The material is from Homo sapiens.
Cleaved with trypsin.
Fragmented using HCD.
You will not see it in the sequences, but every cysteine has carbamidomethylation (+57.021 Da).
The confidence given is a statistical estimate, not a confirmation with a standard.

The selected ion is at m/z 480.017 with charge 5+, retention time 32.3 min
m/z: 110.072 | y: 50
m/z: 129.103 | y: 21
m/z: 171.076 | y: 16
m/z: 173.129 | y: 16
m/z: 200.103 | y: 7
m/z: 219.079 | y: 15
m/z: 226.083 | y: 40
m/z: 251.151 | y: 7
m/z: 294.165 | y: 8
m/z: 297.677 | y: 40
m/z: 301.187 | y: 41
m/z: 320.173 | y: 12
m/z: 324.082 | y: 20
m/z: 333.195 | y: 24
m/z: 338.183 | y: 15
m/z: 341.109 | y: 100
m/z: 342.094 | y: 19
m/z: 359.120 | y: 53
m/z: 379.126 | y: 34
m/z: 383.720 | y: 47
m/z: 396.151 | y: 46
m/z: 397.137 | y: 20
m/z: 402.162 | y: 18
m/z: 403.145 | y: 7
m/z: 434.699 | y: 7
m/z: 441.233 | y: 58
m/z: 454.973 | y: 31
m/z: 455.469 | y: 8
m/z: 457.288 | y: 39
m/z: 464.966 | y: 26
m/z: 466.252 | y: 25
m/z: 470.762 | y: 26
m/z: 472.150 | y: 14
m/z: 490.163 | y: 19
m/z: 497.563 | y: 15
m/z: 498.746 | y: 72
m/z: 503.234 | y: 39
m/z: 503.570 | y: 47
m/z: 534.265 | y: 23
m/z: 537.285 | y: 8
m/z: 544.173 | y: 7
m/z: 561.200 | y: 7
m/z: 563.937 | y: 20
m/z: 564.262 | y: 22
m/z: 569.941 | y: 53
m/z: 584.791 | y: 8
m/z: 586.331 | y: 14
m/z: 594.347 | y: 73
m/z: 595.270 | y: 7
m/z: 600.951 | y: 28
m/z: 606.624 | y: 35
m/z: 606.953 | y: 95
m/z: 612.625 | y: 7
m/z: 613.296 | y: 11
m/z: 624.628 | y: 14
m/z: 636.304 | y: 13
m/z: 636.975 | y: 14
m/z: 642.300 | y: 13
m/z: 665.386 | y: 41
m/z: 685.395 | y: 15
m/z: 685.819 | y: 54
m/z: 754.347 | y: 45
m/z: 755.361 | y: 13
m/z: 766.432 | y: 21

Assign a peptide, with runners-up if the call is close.
* ENDMAQSLHSDTADDTAHRPGK: very high, 99%

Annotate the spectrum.
110.072 [imm(H)]; 129.103 [y1-H2O]; 200.103 [int. AQ]; 226.083 [b2-H2O]; 251.151 [int. LH]; 294.165 [int. HR]; 297.677 [y5²⁺]; 301.187 [y3]; 320.173 [int. SLH-H2O]; 333.195 [y6²⁺]; 338.183 [int. SLH]; 341.109 [b3-H2O]; 342.094 [b3-NH3]; 359.120 [b3]; 383.720 [y7²⁺]; 403.145 [int. DTAD]; 441.233 [y8²⁺]; 457.288 [y4]; 466.252 [int. TAHR]; 472.150 [b4-H2O]; 490.163 [b4]; 498.746 [y9²⁺]; 503.234 [y14³⁺]; 503.570 [y14³⁺ 13C]; 534.265 [y10²⁺]; 544.173 [b5-NH3]; 561.200 [b5]; 569.941 [y16³⁺]; 584.791 [y11²⁺]; 594.347 [y5]; 612.625 [y17³⁺]; 636.304 [y18³⁺]; 642.300 [y12²⁺]; 665.386 [y6]; 685.819 [y13²⁺]; 754.347 [y14²⁺]; 766.432 [y7]

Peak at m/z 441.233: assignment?
The ion at m/z 441.233 is y8²⁺, corresponding to the last 8 residues (DTAHRPGK), charge 2+.

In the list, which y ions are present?
y3, y4, y5, y6, y7, y8, y9, y10, y11, y12, y13, y14, y16, y17 and y18.